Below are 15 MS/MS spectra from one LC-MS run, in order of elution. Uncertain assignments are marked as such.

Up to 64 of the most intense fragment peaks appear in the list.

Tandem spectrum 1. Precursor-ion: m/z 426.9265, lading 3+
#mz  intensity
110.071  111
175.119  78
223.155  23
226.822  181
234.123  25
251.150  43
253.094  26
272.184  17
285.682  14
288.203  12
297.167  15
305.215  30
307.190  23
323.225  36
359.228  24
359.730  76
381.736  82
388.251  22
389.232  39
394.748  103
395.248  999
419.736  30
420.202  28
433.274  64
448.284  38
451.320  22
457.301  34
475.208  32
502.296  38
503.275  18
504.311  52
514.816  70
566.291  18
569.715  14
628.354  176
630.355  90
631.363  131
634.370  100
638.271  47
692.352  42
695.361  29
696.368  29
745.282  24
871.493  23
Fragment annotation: no ion series assigned
Top hit: none found

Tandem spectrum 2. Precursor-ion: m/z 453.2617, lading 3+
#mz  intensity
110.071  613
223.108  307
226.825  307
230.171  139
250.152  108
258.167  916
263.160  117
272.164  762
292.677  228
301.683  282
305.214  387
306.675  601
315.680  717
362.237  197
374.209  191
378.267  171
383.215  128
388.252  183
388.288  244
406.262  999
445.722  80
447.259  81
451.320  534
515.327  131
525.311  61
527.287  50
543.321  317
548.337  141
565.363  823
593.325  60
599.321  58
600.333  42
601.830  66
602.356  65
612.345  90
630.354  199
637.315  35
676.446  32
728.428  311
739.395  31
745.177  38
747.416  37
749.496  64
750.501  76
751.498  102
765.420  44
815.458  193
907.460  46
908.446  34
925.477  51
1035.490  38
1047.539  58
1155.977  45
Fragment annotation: 451.320 -> y1 | 565.363 -> y3 | 728.428 -> y4 | 362.237 -> b1 | 630.354 -> b5 | 907.460 -> b8 | 548.337 -> y3-NH3 | 612.345 -> b5-H2O | 602.356 -> a5 | 447.259 -> precursor-H2O^3 | 305.214 -> cleaved tag
Top hit: [TMTpro]-GGPGGYGGK[TMTpro] [likely, 65%]

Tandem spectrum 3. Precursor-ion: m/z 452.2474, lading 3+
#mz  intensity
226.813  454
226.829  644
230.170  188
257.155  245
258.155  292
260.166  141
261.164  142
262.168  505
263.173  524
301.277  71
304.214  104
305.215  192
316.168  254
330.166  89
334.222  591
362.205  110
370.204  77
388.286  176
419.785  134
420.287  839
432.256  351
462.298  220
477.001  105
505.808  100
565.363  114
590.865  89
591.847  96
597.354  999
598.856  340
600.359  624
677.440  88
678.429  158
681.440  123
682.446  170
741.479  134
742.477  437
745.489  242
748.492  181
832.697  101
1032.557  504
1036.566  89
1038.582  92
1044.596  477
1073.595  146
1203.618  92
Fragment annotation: no ion series assigned
Top hit: none found

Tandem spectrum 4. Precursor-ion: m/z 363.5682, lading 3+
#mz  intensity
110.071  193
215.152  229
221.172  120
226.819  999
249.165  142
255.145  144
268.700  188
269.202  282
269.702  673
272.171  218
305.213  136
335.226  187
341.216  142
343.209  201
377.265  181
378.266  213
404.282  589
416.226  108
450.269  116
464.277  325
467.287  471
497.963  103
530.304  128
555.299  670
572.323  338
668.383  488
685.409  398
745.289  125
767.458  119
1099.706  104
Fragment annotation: no ion series assigned
Top hit: no reliable match

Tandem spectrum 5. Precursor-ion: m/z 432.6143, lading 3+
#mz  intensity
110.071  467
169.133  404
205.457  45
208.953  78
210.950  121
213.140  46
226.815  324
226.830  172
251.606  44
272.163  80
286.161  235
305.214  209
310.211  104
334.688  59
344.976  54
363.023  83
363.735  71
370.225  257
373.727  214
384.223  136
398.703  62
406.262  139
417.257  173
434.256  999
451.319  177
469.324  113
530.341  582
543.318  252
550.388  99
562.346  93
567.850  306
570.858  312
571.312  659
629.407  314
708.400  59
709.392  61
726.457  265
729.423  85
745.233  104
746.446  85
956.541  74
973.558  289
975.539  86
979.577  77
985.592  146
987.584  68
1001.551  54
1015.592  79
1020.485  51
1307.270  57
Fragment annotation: no ion series assigned
Top hit: no confident match

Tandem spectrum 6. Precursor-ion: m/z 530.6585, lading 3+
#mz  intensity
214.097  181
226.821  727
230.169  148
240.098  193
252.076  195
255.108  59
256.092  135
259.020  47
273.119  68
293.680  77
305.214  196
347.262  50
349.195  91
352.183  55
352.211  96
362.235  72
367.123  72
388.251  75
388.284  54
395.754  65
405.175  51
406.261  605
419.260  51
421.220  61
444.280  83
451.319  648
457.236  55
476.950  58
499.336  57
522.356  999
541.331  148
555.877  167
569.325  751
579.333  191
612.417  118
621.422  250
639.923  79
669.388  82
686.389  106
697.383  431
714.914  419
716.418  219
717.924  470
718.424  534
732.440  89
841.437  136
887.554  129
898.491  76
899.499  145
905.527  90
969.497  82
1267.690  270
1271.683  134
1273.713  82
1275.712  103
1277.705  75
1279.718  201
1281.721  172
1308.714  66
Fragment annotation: 451.319 -> y1 | 395.754 -> y4^2 | 887.554 -> y5 | 444.280 -> y5^2 | 419.260 -> b1 | 352.211 -> b3^2 | 686.389 -> b3-NH3 | 305.214 -> cleaved tag
Top hit: [TMTpro]-NQRPPLEK[TMTpro] [possible, 50%]

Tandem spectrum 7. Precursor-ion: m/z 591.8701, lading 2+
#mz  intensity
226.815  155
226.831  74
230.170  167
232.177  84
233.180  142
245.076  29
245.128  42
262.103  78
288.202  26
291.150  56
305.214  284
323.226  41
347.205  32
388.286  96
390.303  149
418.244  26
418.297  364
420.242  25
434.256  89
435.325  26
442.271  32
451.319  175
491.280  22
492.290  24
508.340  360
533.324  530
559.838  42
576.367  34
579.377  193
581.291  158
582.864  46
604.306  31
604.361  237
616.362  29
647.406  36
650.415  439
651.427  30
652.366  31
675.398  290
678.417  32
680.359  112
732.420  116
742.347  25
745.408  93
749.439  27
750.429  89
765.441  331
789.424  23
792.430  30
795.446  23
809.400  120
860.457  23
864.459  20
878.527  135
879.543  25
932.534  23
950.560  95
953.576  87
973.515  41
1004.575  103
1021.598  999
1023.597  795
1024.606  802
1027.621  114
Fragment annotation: no ion series assigned
Top hit: unknown

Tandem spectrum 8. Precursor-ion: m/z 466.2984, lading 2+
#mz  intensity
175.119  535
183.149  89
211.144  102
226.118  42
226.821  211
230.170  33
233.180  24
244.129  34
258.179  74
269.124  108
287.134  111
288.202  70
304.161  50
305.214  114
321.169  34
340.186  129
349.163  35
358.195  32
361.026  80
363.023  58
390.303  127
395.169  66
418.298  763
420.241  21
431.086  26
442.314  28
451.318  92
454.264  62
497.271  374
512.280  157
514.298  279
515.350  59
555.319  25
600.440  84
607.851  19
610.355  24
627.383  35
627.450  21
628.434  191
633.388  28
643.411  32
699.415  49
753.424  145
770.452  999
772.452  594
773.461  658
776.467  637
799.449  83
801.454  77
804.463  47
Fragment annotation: no ion series assigned
Top hit: no reliable match

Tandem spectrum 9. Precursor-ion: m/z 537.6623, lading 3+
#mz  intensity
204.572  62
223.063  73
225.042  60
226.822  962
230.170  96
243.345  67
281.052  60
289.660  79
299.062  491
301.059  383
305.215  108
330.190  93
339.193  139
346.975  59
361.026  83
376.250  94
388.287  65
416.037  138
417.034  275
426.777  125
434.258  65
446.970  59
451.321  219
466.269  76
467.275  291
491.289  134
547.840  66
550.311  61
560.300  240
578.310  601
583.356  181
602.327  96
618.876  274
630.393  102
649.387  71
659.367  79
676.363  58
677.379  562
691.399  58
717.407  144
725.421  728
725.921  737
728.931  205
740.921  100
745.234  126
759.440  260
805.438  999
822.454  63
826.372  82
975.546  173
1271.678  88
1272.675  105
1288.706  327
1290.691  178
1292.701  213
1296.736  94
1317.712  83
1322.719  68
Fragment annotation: 630.393 -> y6 | 759.440 -> y7 | 426.777 -> b2^2 | 547.840 -> b4^2 | 583.356 -> b5^2 | 618.876 -> b6^2 | 305.215 -> cleaved tag
Top hit: [TMTpro]-K[TMTpro]DELAALSR [likely, 80%]; alternatively [TMTpro]-ESGVQLGLAK[TMTpro] isolated at M+1 [unlikely, 5%]
Another sequence also explains some of the peaks.

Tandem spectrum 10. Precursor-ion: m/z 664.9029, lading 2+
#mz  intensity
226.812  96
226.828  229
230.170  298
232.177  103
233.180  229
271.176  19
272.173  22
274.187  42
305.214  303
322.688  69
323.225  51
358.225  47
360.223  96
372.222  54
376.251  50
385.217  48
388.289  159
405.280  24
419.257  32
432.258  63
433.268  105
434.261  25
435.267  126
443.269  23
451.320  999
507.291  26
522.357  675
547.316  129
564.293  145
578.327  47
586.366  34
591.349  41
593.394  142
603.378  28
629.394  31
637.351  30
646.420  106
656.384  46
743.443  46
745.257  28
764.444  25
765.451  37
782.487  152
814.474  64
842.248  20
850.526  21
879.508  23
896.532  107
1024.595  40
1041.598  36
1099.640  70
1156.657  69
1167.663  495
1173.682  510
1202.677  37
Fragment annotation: 586.366 -> y5 | 782.487 -> y7 | 896.532 -> y8 | 433.268 -> b1 | 547.316 -> b2 | 743.443 -> b4 | 814.474 -> b5 | 1041.598 -> b7 | 271.176 -> y2-NH3 | 385.217 -> y3-NH3 | 879.508 -> y8-NH3 | 405.280 -> a1 | 656.384 -> precursor-NH3^2 | 305.214 -> cleaved tag
Top hit: [TMTpro]-QNPVAINLR [probable, 85%]
Mods: a TMTpro tag on the N-terminus
Theoretical neutral mass: 1327.7897 Da
Precursor mass error: +1.2 ppm
Intensity explained: 17%
Organism: Bdellovibrio bacteriovorus

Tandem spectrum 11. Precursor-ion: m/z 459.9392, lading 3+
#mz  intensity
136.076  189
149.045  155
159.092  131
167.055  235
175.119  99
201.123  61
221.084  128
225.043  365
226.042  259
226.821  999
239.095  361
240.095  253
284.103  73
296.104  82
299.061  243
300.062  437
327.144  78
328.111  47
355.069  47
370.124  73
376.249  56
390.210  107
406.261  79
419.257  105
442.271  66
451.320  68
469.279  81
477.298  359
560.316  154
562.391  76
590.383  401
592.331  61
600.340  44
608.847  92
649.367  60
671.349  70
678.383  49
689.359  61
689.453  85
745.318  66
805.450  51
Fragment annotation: no ion series assigned
Top hit: unknown

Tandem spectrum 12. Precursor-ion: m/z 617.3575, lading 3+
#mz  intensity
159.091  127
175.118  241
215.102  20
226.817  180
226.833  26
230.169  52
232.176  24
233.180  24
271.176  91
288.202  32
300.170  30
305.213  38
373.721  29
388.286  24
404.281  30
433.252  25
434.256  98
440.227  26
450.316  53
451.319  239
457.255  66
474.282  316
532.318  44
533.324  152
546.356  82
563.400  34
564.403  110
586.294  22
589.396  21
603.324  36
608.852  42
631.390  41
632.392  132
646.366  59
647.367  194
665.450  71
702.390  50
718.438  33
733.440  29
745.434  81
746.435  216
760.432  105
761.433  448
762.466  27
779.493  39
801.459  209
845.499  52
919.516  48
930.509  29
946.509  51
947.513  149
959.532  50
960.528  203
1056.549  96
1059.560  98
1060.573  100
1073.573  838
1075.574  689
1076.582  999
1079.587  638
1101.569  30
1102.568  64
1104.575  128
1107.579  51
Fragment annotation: 175.118 -> y1 | 646.366 -> y5 | 404.281 -> b1 | 533.324 -> b2 | 746.435 -> b4 | 373.721 -> b4^2 | 960.528 -> b6-H2O | 305.213 -> cleaved tag
Top hit: [TMTpro]-VEGRTMILSRIDR [possible, 40%]; alternatively [TMTpro]-ESILREQM[Oxidation]RVIR [unlikely, 15%]
Another sequence also explains some of the peaks.
Likely co-fragmented peptide: [TMTpro]-EVVEWLR, charge 2, m/z 617.86; its peaks: 288.202 -> y2 | 474.282 -> y3 | 603.324 -> y4 | 632.392 -> b3 | 702.390 -> y5 | 761.433 -> b4 | 801.459 -> y6 | 947.513 -> b5

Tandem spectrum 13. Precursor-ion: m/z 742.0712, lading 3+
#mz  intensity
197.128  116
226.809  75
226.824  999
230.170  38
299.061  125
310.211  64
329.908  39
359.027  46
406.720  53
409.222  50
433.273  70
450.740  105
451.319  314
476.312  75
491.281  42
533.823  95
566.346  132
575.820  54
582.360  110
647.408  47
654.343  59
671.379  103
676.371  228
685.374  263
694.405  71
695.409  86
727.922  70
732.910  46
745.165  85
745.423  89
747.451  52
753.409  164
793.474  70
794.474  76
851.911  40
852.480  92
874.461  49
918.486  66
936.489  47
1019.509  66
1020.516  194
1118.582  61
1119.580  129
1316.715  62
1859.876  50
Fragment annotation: 451.319 -> y1 | 582.360 -> y2 | 745.423 -> y3 | 874.461 -> y4 | 936.489 -> b6 | 918.486 -> b6-H2O
Top hit: [TMTpro]-DTLNSTITSLEYMK[TMTpro] [probable, 90%]
Mods: a TMTpro tag on the N-terminus and a TMTpro tag on K14
Theoretical neutral mass: 2223.1954 Da
Precursor mass error: -1.6 ppm
Intensity explained: 14%
Organism: Bdellovibrio bacteriovorus

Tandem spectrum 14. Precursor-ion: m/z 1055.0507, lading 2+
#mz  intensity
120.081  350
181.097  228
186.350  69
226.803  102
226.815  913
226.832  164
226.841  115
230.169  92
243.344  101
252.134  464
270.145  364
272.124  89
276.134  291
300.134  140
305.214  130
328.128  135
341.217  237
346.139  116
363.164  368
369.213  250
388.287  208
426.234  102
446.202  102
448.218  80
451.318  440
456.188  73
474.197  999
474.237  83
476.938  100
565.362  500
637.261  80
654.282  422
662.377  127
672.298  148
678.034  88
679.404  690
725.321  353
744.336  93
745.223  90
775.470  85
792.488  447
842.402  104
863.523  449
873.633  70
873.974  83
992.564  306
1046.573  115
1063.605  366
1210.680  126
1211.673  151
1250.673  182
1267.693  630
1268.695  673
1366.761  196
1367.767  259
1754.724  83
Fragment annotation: no ion series assigned
Top hit: no reliable match

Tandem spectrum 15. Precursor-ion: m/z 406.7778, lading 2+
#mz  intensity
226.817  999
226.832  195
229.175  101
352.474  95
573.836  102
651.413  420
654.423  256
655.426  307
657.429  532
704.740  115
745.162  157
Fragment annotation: no ion series assigned
Top hit: no confident match

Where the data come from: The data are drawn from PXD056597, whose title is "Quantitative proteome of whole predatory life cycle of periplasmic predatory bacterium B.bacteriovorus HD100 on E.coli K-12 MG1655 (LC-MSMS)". organism=Bdellovibrio bacteriovorus HD100. Experimental condition: strain: HD100 and K-12 MG1655; material: cell pellet; genotype: wild type; medium: Ca/HEPES buffer. Protease: trypsin. The measurements were made on Orbitrap Fusion Lumos.